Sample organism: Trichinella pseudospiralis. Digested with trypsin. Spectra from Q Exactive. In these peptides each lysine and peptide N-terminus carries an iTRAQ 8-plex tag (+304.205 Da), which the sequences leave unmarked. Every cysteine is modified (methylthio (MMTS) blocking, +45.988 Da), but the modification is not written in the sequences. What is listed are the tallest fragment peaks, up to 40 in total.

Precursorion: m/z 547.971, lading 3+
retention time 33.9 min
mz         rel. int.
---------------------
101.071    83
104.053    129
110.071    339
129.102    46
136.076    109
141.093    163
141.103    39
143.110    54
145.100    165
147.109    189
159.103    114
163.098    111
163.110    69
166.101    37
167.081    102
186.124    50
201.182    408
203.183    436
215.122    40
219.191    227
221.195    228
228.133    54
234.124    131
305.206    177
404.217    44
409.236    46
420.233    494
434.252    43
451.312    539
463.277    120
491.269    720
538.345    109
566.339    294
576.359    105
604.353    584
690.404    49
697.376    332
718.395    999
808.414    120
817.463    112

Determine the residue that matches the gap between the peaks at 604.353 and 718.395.
The step is 114.042; asparagine (N) has residue mass 114.043 and matches it.

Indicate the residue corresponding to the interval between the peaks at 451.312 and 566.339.
The distance between the peaks is 115.027, which fits the residue mass of aspartate (D), 115.027.

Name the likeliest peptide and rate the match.
DALNVQMDK
Reliability: near certain

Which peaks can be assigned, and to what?
b4	718.395
b2	491.269
b3	604.353
y1	451.312
b1	420.233
y3	697.376
y2	566.339
cleaved tag	305.206
imm M	104.053
a2	463.277
y4-NH3	808.414
b5	817.463
a3	576.359
imm Q	101.071
internal-LN	228.133
a4	690.404
y4-H2O^2	404.217

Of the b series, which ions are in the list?
b1, b2, b3, b4 and b5.

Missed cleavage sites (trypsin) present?
None.

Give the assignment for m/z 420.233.
m/z 420.233 represents b1, namely the first residue (D), charge 1+.